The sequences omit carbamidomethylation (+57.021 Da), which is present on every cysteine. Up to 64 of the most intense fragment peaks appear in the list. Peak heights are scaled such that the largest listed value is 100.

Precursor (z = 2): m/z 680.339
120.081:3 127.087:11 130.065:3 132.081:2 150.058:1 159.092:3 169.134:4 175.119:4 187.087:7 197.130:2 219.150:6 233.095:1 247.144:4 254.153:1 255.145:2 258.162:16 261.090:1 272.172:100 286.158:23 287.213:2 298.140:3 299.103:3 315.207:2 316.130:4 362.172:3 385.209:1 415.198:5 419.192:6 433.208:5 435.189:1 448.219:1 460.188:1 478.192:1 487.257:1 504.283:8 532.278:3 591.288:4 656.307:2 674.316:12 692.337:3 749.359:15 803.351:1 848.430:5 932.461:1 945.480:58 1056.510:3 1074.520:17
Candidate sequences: {"VWEPVGTGFDPR": "99%"}
Formula: C63H90N16O18 | Bond coverage: 8 of 11 | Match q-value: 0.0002 | Protein: Protein angel isoform X1 (LOC113504112, A0A7E5WMR9) | Location: 138-149 | Protein's organism: Trichoplusia ni
Annotated peaks: 175.119 = y1, 272.172 = y2, 591.288 = y5, 692.337 = y6, 749.359 = y7, 848.430 = y8, 945.480 = y9, 1074.520 = y10, 286.158 = b2, 415.198 = b3, 255.145 = y2-NH3, 1056.510 = y10-H2O, 258.162 = a2, 169.134 = internal PV-CO, 197.130 = internal PV, 316.130 = internal WE, 120.081 = imm F, 159.092 = imm W

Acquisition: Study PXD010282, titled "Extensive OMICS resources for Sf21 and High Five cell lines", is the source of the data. Organisms in this study: Spodoptera frugiperda and Trichoplusia ni. The digest was prepared with trypsin. Charge deconvolution was applied to those fragments whose charge was readable.